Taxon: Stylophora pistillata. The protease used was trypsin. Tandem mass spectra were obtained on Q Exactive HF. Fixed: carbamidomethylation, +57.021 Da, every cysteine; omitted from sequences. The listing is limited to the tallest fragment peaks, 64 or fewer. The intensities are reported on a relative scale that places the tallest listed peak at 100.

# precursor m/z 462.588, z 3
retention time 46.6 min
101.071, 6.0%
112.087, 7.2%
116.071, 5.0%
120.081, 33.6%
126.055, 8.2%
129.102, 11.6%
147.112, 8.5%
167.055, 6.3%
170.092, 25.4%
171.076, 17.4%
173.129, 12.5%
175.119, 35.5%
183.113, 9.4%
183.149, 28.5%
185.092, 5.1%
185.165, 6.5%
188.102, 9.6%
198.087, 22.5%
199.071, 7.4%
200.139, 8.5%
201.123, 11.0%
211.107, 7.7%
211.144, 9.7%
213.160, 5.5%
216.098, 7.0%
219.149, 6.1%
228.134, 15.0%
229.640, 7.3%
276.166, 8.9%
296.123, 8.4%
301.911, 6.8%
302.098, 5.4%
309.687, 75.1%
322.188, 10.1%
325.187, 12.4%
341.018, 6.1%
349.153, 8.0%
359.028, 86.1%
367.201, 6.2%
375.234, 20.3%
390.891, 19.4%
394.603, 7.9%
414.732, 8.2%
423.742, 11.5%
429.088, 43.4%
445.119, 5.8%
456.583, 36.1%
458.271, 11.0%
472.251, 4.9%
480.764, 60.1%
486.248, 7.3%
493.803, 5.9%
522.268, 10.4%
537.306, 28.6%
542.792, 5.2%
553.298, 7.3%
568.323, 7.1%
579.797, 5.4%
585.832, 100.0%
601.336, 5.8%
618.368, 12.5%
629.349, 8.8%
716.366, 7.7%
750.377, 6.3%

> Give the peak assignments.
[(175.119, "y1 +R"), (618.368, "y5"), (309.687, "y5^2"), (367.201, "y6^2 +D"), (423.742, "y7^2 +I"), (480.764, "y8^2 +N"), (537.306, "y9^2 +I"), (585.832, "y10^2 +P"), (390.891, "y10^3"), (629.349, "y11^2 +S"), (216.098, "b2 +QS"), (601.336, "y5-NH3"), (716.366, "y6-NH3"), (472.251, "y8-NH3^2"), (198.087, "b2-H2O"), (199.071, "b2-NH3"), (296.123, "b3-NH3"), (522.268, "b5-H2O"), (750.377, "b7-H2O"), (101.071, "a1"), (188.102, "a2"), (456.583, "parent-H2O^3"), (183.149, "internal PI-CO"), (185.092, "internal SP"), (200.139, "internal IN-CO"), (211.144, "internal PI"), (228.134, "internal IN"), (325.187, "internal PIN"), (553.298, "internal PINID"), (112.087, "imm R-NH3")]

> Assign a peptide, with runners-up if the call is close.
QSPINIDTSRVR
Match confidence: 99%